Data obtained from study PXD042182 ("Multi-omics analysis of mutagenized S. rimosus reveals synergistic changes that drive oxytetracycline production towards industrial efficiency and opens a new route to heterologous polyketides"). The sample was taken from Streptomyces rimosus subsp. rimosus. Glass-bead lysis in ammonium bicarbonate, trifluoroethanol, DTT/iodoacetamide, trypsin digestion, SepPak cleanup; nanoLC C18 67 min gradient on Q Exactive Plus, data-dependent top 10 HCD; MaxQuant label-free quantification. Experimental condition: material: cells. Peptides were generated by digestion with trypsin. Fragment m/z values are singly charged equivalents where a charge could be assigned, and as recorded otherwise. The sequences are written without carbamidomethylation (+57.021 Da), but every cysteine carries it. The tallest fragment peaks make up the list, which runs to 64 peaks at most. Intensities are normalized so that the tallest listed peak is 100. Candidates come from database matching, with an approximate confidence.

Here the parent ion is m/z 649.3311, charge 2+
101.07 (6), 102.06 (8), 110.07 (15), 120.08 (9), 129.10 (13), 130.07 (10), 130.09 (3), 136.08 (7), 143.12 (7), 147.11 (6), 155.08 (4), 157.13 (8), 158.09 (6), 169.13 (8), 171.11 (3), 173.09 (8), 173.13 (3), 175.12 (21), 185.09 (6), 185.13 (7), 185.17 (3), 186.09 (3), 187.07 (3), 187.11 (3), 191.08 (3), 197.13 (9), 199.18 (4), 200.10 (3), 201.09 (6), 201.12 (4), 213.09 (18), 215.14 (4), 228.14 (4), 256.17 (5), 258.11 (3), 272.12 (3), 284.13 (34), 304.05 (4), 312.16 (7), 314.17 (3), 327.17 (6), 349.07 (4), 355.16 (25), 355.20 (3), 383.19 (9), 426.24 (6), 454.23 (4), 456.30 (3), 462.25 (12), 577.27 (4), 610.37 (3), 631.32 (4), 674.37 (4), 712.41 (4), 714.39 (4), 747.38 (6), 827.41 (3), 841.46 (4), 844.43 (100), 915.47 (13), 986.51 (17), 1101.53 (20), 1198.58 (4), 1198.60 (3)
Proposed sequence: VPDAAPGIDWTR
P(correct): 0.99
PTMs: none
Formula: C58H88N16O18
Theoretical neutral mass: 1296.6463 Da
Mass error: +1.1 ppm
Explained intensity: 64%
Bond coverage: 9 of 11
Protein: 1-deoxy-D-xylulose 5-phosphate reductoisomerase (dxr, A0ABY3YXB5)
Species: Streptomyces rimosus
Measured neutral mass: 1296.648 Da
Residues whose order the peaks leave open: G7-I8, W10-T11
Peak labels:
GI-CO internal 143.12
PG internal 155.08
y1-NH3 158.09
a2 169.13
GI internal 171.11
y1 175.12
PD-CO internal 185.09
DA internal 187.07
b2 197.13
PD internal 213.09
PDA internal 284.13
b3 312.16
PDAA internal 355.16
a4 355.20
b4 383.19
a5 426.24
b5 454.23
y3 462.25
y4 577.27
y6 747.38
y7-NH3 827.41
y7 844.43
y8 915.47
y9 986.51
y10 1101.53
y11 1198.58